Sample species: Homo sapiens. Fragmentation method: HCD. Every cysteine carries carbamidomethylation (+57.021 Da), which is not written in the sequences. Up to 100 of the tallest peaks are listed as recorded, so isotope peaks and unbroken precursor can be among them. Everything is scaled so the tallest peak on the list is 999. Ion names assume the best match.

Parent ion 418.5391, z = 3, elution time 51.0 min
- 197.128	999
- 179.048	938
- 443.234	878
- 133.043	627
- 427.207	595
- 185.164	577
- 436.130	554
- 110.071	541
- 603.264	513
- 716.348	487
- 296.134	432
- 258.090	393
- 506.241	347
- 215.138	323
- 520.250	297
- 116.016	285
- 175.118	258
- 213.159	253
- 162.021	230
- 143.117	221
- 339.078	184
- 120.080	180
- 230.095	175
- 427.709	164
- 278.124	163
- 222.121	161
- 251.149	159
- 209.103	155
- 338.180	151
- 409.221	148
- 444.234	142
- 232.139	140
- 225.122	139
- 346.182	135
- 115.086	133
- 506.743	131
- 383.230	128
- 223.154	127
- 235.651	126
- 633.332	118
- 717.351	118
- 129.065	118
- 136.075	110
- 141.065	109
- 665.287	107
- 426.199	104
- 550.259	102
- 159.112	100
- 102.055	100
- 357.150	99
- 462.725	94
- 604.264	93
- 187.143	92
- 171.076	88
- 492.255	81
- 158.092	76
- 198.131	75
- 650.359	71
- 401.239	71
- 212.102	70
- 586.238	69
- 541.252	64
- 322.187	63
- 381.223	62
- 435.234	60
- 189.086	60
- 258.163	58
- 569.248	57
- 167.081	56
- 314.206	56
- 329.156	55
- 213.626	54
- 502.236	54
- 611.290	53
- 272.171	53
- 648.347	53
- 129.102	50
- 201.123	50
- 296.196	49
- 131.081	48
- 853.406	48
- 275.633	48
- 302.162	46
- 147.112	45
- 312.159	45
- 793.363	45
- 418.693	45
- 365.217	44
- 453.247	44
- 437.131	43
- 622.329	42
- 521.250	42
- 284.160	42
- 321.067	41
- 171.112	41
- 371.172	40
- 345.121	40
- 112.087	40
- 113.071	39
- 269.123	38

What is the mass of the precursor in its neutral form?
Mass (neutral) 1252.595 Da, computed as (m/z − 1.00728) × 3.

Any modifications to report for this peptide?
No reportable modification.

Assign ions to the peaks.
443.234: y4, 133.043: immonium C(cam), 427.207: y7²⁺, 110.071: immonium H, 603.264: y5, 716.348: y6, 296.134: SAH internal, 506.241: y9²⁺, 215.138: a2, 520.250: b5-H2O, 175.118: y1, 427.709: y7²⁺ 13C, 278.124: SAH-H2O internal, 222.121: y4²⁺, 409.221: LSAH internal, 444.234: y4 13C, 232.139: y2, 225.122: b2-H2O, 346.182: y3, 506.743: y9²⁺ 13C, 633.332: b6-H2O, 717.351: y6 13C, 102.055: a1, 462.725: y8²⁺, 604.264: y5 13C, 158.092: y1-NH3, 586.238: y5-NH3, 322.187: AHL internal, 329.156: y3-NH3, 853.406: y7, 793.363: b7-H2O, 521.250: b5-H2O 13C, 371.172: LCP internal, 112.087: immonium R-NH3, 269.123: PNG internal

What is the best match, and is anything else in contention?
ELSAHLCPNGR
Posterior probability: 0.99